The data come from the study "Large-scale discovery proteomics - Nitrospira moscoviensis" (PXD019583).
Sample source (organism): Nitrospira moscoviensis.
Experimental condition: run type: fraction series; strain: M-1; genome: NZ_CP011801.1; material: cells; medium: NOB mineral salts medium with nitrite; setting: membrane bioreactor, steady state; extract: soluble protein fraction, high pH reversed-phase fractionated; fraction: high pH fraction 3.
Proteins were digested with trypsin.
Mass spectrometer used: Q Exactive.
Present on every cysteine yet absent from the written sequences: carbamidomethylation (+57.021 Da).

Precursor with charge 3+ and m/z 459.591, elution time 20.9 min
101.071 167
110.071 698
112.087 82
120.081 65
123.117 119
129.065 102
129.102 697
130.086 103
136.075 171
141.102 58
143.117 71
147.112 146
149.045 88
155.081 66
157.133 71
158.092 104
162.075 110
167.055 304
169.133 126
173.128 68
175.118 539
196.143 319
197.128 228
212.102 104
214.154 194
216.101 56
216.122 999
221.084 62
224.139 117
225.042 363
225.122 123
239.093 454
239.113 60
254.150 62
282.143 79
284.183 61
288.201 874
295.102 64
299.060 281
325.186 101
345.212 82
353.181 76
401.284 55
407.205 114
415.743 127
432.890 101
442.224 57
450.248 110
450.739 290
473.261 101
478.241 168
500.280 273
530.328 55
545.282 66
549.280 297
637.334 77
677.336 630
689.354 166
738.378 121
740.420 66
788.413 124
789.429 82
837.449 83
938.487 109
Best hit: KGGPVTVTHPDIR
Conf.: secure, 99%
Mods: none; Elemental formula: C60H101N19O18; Calculated mass: 1375.7572 Da; Bond coverage: 7 of 12; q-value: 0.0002; Protein match: Putative polysaccharide biosynthesis protein EpsC (epsC, A0A0K2GFY8); Protein's organism: Nitrospira moscoviensis; Order taken from the database: K1-V5, P10-D11
Peak assignments:
110.071 Imm-H
112.087 Imm-R-17
158.092 y1-17
175.118 y1
212.102 GGP internal
288.201 y2
500.280 y4
545.282 b11^2
637.334 y5
738.378 y6
740.420 b8
837.449 y7
938.487 y8
Probable co-eluting peptide: QLGAAAMTR/2 at m/z 459.74, with y3 407.205, y4 478.241, y5 549.280, y7 677.336